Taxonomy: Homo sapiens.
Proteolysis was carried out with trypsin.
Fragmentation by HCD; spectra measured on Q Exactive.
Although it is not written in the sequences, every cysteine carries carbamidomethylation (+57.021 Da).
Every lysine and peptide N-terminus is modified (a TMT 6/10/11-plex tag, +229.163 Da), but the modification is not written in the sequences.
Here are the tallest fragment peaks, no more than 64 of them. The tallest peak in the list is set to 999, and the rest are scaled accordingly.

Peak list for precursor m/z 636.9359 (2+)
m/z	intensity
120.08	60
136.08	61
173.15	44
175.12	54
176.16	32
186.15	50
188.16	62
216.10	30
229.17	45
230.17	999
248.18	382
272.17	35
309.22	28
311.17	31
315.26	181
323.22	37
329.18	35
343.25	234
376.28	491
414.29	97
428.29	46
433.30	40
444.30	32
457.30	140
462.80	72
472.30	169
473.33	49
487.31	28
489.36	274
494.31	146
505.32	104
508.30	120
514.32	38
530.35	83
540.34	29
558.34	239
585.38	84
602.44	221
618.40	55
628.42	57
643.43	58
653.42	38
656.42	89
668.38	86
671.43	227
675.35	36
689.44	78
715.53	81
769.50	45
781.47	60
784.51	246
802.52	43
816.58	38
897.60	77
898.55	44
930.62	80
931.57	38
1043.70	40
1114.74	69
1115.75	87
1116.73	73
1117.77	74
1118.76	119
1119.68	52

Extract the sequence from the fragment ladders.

A neutral mass of 1271.857 Da follows from the precursor at m/z 636.9359 with charge 2+.

The y ladder begins at 19.018 (water plus a proton) and is read from the C-terminus:
y1 376.28: +357.26 = K(+229.16)
y2 489.36: +113.08 = L/I
y3 602.44: +113.08 = L/I
y4 715.53: +113.09 = L/I
y5 816.58: +101.05 = T
y6 930.62: +114.04 = N
MH+ exceeds the last y ion by 342.24, corresponding to L/I with the terminal +229.16

Series: b; read from: N-terminus; start: a proton (1.007):
b1 343.25: +342.24 = L/I with the terminal +229.16
b2 457.30: +114.05 = N
b3 558.34: +101.04 = T
b4 671.43: +113.09 = L/I
b5 784.51: +113.08 = L/I
b6 897.60: +113.09 = L/I
What remains between the final b ion and the whole peptide (MH+, less water)? 357.25 = K(+229.16)

This spectrum was matched to LNTIIIK, which has a computed mass of 1271.858 Da. These steps cannot tell L from I.

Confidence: very likely, 85%
Not ruled out: LNTLLIK (long shot, 10%)
Peak labels under the best match: whole tag at 230.17, int NTI-H2O at 311.17, a1+ at 315.26, int NTI at 329.18, b1+ at 343.25, y1+ at 376.28, b2+ at 457.30, y2+ at 489.36, a3+ at 530.35, b3-H2O+ at 540.34, b3+ at 558.34, y3+ at 602.44, precursor-NH3++ at 628.42, a4+ at 643.43, b4-H2O+ at 653.42, b4+ at 671.43, y4+ at 715.53, b5+ at 784.51, y5+ at 816.58, b6+ at 897.60, y6+ at 930.62